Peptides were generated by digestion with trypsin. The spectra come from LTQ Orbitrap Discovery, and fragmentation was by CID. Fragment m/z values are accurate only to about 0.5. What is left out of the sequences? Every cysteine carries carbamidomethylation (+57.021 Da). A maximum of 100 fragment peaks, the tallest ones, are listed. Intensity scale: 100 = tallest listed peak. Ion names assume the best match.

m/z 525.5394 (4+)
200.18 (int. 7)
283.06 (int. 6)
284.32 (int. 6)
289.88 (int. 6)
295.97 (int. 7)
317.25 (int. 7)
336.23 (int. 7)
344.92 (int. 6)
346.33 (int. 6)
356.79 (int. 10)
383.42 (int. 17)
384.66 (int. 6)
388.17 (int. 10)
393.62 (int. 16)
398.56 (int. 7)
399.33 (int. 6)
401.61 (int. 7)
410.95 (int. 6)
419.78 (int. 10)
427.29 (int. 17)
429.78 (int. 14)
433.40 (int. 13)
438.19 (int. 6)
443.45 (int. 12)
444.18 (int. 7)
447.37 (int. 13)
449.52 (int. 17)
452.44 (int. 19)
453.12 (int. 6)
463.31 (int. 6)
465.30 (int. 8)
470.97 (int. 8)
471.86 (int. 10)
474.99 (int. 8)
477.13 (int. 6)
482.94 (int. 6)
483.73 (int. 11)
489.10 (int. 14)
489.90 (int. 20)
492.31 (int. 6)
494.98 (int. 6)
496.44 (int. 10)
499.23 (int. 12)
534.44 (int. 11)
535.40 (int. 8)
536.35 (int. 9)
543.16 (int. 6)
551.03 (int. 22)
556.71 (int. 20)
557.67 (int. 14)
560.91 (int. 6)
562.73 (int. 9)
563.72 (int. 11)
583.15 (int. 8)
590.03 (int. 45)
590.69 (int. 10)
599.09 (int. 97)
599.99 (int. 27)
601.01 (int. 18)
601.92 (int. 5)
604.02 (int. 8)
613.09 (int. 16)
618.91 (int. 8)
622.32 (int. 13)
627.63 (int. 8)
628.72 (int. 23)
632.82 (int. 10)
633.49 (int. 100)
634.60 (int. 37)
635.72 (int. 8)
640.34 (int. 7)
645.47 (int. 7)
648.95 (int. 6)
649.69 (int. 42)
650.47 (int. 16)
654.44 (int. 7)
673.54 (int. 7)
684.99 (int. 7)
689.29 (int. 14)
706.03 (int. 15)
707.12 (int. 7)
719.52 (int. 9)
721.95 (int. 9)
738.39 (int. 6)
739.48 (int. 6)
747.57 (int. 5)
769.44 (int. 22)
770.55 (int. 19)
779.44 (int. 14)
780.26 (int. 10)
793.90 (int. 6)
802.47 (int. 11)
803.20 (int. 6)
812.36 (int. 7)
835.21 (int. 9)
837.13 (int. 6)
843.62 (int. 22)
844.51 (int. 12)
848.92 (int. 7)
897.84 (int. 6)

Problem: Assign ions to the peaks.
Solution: y4 (496.44), y5 +S (583.15), y6 +G (640.34), y7 +E (769.44), y10²⁺ +AVK (534.44), y11²⁺ +E (599.09), y12²⁺ +T (649.69), y13²⁺ +L (706.03), y14²⁺ +M[+15.9949] (779.44), y15²⁺ +Q (843.62), b2 +AK (200.18), b6 (689.29), b8²⁺ +LT (452.44), y6-H2O (622.32), y11-H2O²⁺ (590.03), b7 or b15²⁺ (802.47)

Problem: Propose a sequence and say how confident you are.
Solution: AKTIQM[+15.9949]LTEAVKEGSLHAR [99%]

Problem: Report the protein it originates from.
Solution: Ryanodine receptor 2 (Ryr2, E9Q401), residues 1790 to 1808.

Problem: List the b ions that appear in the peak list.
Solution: b2, b6 and b8.

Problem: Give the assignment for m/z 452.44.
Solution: It is b8²⁺ at m/z 452.44: the first 8 residues (AKTIQMLT), charge 2+.

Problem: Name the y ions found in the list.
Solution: y4, y5, y6, y7, y10, y11, y12, y13, y14 and y15.